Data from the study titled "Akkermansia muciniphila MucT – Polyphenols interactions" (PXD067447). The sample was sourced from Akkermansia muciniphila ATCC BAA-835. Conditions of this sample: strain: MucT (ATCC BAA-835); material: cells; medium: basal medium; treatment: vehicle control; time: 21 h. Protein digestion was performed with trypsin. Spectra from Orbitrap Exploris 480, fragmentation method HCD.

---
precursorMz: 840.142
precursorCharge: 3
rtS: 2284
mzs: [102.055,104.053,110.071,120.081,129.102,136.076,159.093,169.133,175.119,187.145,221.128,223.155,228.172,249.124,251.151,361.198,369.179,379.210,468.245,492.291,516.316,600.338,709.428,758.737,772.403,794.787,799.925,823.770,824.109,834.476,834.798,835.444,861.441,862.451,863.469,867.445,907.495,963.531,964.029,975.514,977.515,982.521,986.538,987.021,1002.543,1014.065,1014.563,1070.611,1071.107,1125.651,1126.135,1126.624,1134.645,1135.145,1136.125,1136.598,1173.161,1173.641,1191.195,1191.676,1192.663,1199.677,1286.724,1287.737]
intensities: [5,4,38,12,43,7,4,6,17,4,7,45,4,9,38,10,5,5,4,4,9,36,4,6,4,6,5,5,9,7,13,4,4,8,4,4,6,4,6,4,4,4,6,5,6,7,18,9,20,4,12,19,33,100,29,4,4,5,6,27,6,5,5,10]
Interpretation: HIQLTLSRPKLEQLTEDLLDR
Estimated confidence: 0.90
Molecular formula: C110H188N32O35; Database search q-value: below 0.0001; Neutral mass: 2517.404 Da; Order taken from the database: L6-S7, R8-L14, T15-D17, L18-D20
Annotation: [(102.055, "immonium E"), (110.071, "immonium H"), (175.119, "y1"), (223.155, "a2"), (251.151, "b2"), (361.198, "b3-H2O"), (379.210, "b3"), (492.291, "b4"), (516.316, "y4"), (709.428, "PKLEQL internal"), (834.476, "parent-NH3^3"), (861.441, "y7"), (863.469, "y14^2"), (963.531, "y16^2"), (964.029, "y16^2 isotope"), (1014.065, "y17^2"), (1070.611, "y18^2"), (1071.107, "y18^2 isotope"), (1126.135, "y19-NH3^2"), (1134.645, "y19^2"), (1191.195, "y20^2")]